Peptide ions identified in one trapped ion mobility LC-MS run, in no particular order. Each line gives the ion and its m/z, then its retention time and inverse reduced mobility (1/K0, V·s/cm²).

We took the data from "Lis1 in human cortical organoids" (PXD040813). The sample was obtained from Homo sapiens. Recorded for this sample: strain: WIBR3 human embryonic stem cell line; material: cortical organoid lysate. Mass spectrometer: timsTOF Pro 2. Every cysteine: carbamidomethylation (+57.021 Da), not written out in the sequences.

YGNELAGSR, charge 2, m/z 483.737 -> 1/K0 0.781, RT 11.1 min
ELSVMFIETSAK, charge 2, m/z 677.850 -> 1/K0 0.950, RT 59.6 min
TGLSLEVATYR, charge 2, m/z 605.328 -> 1/K0 0.911, RT 47.7 min
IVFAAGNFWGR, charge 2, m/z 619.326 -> 1/K0 0.896, RT 62.2 min
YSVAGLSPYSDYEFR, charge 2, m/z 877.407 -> 1/K0 1.046, RT 59.6 min
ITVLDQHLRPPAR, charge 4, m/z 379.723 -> 1/K0 0.700, RT 34.9 min
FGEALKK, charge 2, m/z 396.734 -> 1/K0 0.727, RT 8.5 min
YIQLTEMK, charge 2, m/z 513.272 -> 1/K0 0.836, RT 36.1 min
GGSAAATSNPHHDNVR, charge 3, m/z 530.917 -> 1/K0 0.823, RT 3.5 min
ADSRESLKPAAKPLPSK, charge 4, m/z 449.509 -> 1/K0 0.786, RT 11.9 min
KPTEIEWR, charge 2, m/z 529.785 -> 1/K0 0.827, RT 18.4 min
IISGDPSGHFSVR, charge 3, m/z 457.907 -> 1/K0 0.793, RT 31.0 min
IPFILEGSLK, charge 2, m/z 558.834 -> 1/K0 0.831, RT 74.2 min
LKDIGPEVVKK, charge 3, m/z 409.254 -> 1/K0 0.714, RT 16.3 min
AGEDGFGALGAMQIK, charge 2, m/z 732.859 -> 1/K0 0.965, RT 57.4 min
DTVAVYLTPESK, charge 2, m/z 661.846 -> 1/K0 0.957, RT 45.4 min
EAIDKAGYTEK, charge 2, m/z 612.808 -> 1/K0 0.891, RT 9.4 min
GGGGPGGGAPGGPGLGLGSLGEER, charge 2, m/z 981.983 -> 1/K0 1.090, RT 50.1 min
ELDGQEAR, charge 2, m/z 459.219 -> 1/K0 0.764, RT 5.0 min
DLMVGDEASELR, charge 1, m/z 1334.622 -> 1/K0 1.537, RT 48.4 min
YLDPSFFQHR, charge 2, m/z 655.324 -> 1/K0 0.928, RT 44.8 min
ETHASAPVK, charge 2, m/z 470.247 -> 1/K0 0.788, RT 3.5 min
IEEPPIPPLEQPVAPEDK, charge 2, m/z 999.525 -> 1/K0 1.116, RT 60.0 min
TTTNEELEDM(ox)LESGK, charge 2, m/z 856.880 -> 1/K0 1.010, RT 37.3 min